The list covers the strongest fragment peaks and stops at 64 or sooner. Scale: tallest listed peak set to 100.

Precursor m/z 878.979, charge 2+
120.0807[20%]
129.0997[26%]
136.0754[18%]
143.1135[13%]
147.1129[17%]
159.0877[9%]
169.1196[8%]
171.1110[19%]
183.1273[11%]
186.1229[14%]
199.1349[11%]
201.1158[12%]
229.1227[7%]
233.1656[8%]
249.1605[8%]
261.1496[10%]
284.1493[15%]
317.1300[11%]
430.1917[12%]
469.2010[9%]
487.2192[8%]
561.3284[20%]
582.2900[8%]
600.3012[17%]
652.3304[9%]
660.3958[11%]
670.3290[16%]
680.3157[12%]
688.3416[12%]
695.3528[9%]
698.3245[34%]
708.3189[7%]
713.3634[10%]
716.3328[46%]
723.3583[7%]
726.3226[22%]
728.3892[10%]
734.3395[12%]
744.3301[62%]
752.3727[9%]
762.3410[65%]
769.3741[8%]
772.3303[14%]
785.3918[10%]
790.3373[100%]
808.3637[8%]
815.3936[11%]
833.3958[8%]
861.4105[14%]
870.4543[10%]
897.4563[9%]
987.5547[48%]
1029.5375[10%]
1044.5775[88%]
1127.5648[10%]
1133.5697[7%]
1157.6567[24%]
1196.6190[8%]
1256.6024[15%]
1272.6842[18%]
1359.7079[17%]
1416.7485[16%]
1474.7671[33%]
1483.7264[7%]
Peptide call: IGIGGSDLGPVMVTEALK [almost certain]
Modifications: none; Bonds covered: 10 of 17; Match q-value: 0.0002; Peptide ends: one end was not made by the enzyme; Order taken from the database: I1-G2, I3-G4, P10-M12, T14-L17
Interpreted peaks:
- 147.1129: y1
- 561.3284: y5
- 660.3958: y6
- 987.5547: y9
- 1044.5775: y10
- 1157.6567: y11
- 1272.6842: y12
- 1359.7079: y13
- 1416.7485: y14
- 171.1110: b2
- 600.3012: b7
- 1196.6190: b13
- 728.3892: y15-H2O++
- 582.2900: b7-H2O
- 870.4543: parent-NH3++

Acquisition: Proteolytic enzyme: trypsin.